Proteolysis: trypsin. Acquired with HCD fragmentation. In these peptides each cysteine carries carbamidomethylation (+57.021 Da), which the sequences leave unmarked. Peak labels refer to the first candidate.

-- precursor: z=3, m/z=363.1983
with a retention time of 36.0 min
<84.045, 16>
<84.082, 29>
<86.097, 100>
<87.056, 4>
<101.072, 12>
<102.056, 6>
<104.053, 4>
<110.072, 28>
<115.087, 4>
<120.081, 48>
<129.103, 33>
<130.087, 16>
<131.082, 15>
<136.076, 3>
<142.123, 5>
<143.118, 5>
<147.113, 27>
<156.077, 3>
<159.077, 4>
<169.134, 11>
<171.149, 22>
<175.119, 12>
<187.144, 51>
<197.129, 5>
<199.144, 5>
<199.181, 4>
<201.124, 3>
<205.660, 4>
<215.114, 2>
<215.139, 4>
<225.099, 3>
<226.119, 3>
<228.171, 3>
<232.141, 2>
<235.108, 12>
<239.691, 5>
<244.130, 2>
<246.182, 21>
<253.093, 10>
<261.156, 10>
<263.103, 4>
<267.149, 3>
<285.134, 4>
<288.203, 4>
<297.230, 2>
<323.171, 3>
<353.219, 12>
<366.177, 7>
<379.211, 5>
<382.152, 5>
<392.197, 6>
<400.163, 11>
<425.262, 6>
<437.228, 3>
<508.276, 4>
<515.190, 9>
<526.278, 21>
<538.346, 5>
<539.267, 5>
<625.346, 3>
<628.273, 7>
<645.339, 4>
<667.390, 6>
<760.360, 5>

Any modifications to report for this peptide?
No.

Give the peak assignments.
147.113 y1, 246.182 y2, 508.276 y4, 645.339 y5, 323.171 y5++, 760.360 y6, 437.228 y7++, 215.139 b2, 129.103 y1-H2O, 130.087 y1-NH3, 228.171 y2-H2O, 197.129 b2-H2O, 187.144 a2, 225.099 int DH-CO, 235.108 int FD-CO, 253.093 int DH, 263.103 int FD, 285.134 int HF, 366.177 int IDH, 400.163 int DHF, 515.190 int DHFD, 84.082 Imm-K-NH3, 86.097 Imm-L/I, 110.072 Imm-H, 120.081 Imm-F

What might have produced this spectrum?
TIIDHFDVK
Est. probability: 99%

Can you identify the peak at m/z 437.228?
For m/z 437.228, the assignment is y7++: the last 7 residues (IDHFDVK), charge 2+.